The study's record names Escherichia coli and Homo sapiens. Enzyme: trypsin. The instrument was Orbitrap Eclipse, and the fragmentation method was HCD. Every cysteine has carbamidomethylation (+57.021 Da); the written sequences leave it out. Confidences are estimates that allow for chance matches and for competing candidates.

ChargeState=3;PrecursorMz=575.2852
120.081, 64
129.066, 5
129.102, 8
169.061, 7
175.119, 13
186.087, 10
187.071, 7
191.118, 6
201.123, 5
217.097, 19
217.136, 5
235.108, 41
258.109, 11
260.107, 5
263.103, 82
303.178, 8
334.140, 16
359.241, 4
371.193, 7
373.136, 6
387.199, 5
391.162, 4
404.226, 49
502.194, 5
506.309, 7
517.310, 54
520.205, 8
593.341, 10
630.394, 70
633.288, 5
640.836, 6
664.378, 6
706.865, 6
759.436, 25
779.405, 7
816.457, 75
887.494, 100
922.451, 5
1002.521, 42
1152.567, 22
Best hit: QMQK(+56.03)PFEDASFALR
Assignment confidence: 0.75
Precursor neutral mass: 1722.834 Da
Ions assigned: 175.119 = y1; 359.241 = y3; 506.309 = y4; 593.341 = y5; 664.378 = y6; 779.405 = y7; 1152.567 = y10; 260.107 = b2; 120.081 = immonium F